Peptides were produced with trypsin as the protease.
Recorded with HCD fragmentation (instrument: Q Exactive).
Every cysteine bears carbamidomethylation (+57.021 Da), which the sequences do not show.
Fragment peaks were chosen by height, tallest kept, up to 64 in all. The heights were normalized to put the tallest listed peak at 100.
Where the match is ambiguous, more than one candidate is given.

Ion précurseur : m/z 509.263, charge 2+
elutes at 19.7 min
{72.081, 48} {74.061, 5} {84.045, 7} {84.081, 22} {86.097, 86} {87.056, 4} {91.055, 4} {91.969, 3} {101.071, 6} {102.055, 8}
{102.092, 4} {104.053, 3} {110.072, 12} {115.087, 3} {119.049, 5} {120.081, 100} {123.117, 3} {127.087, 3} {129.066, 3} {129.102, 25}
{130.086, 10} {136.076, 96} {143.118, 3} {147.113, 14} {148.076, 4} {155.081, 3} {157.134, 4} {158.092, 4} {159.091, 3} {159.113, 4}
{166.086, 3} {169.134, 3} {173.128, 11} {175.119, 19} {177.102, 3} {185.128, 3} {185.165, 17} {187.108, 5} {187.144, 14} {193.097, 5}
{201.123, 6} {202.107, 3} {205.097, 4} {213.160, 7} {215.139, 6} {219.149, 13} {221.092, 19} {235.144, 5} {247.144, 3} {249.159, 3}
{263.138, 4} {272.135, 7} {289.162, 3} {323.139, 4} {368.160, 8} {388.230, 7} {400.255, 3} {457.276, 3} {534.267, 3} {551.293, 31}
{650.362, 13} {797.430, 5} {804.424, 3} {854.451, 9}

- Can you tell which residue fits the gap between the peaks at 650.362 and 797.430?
  The gap equals 147.068 and corresponds to phenylalanine (F), which has a residue mass of 147.068.

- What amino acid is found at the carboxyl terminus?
  Arginine, symbol R.

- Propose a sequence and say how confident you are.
  YGFVYVNR
Confidence: 99%

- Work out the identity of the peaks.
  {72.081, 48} [imm(V)] {74.061, 5} [?] {84.045, 7} [?] {84.081, 22} [?] {86.097, 86} [?] {87.056, 4} [imm(N)] {91.055, 4} [?] {91.969, 3} [?] {101.071, 6} [?] {102.055, 8} [?]
{102.092, 4} [?] {104.053, 3} [?] {110.072, 12} [?] {115.087, 3} [?] {119.049, 5} [?] {120.081, 100} [imm(F)] {123.117, 3} [?] {127.087, 3} [?] {129.066, 3} [?] {129.102, 25} [?]
{130.086, 10} [?] {136.076, 96} [imm(Y)] {143.118, 3} [?] {147.113, 14} [?] {148.076, 4} [?] {155.081, 3} [?] {157.134, 4} [?] {158.092, 4} [y1-NH3] {159.091, 3} [?] {159.113, 4} [?]
{166.086, 3} [?] {169.134, 3} [?] {173.128, 11} [?] {175.119, 19} [y1] {177.102, 3} [internal GF-CO] {185.128, 3} [?] {185.165, 17} [?] {187.108, 5} [?] {187.144, 14} [?] {193.097, 5} [a2]
{201.123, 6} [?] {202.107, 3} [?] {205.097, 4} [internal GF] {213.160, 7} [?] {215.139, 6} [?] {219.149, 13} [internal FV-CO] {221.092, 19} [b2] {235.144, 5} [internal VY-CO] {247.144, 3} [internal FV] {249.159, 3} [?]
{263.138, 4} [internal VY] {272.135, 7} [y2-NH3] {289.162, 3} [y2] {323.139, 4} [?] {368.160, 8} [b3] {388.230, 7} [y3] {400.255, 3} [?] {457.276, 3} [?] {534.267, 3} [y4-NH3] {551.293, 31} [y4]
{650.362, 13} [y5] {797.430, 5} [y6] {804.424, 3} [?] {854.451, 9} [y7]